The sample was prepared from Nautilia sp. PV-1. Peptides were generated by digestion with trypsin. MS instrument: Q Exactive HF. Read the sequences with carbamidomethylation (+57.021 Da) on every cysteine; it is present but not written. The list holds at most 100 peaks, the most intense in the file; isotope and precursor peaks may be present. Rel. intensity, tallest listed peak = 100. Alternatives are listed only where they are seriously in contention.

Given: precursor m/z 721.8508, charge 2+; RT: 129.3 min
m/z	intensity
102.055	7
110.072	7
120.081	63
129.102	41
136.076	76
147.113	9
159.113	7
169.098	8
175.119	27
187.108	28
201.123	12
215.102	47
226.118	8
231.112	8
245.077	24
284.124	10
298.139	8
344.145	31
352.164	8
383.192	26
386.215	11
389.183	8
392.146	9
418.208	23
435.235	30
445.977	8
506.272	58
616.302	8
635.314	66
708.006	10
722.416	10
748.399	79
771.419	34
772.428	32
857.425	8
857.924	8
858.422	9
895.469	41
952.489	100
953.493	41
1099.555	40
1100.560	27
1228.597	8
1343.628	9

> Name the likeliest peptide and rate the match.
VN[Deamidated]EFGFIEAPYR
Conf.: near certain

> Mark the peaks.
[(102.055, "E immonium"), (120.081, "F immonium"), (136.076, "Y immonium"), (169.098, "int AP"), (175.119, "y1"), (187.108, "a2"), (215.102, "b2"), (245.077, "int N[Deamidated]E"), (298.139, "int EAP"), (344.145, "b3"), (352.164, "int FGF"), (392.146, "int N[Deamidated]EF"), (418.208, "y3-NH3"), (435.235, "y3"), (506.272, "y4"), (635.314, "y5"), (748.399, "y6"), (895.469, "y7"), (952.489, "y8"), (953.493, "y8 isotope"), (1099.555, "y9"), (1100.560, "y9 isotope"), (1228.597, "y10"), (1343.628, "y11")]

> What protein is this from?
DNA-directed RNA polymerase subunit beta (rpoB, B9L7J6, Nautilia profundicola), residues 593 to 604.

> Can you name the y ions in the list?
y1, y3, y4, y5, y6, y7, y8, y9, y10 and y11.

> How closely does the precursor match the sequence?
The calculated m/z comes out at 721.8512, for an error of -0.5 ppm.

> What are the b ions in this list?
b2 and b3.